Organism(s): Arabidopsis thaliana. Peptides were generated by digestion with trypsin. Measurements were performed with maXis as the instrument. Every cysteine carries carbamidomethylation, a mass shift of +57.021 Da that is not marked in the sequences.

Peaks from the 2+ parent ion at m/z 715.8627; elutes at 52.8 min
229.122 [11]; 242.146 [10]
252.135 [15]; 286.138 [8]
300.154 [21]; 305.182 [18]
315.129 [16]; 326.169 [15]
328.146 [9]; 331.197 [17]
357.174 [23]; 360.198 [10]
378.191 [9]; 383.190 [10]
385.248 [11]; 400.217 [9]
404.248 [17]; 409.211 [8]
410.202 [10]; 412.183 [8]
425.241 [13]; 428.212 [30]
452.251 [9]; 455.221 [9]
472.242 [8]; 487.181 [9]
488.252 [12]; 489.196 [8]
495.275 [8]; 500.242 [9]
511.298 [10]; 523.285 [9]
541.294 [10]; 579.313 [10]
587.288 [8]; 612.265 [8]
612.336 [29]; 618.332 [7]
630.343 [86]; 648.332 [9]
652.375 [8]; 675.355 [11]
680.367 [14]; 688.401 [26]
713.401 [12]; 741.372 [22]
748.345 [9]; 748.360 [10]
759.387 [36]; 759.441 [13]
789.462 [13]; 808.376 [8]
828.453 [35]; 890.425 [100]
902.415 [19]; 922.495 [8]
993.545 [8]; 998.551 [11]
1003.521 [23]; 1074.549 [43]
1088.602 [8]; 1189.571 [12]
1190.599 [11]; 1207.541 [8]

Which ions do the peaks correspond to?
305.18 → y3 +GTK
404.25 → y4 +V
630.34 → y6 +PE
759.39 → y7 +E
890.43 → y8 +M
1003.52 → y9 +L
1074.55 → y10 +A
1189.57 → y11 +D
242.15 → b3 +GAL
357.17 → b4 +D
428.21 → b5 +A
541.29 → b6 +L
612.34 → y6-H2O
741.37 → y7-H2O
410.20 → b5-H2O
523.29 → b6-H2O
400.22 → a5
286.14 → int(EVG)
300.15 → int(ALD)
326.17 → int(PEV)
383.19 → int(PEVG)
487.18 → int(MEPE)

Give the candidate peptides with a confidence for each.
GALDALMEPEVGTK (0.99)

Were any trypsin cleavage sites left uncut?
No missed cleavages.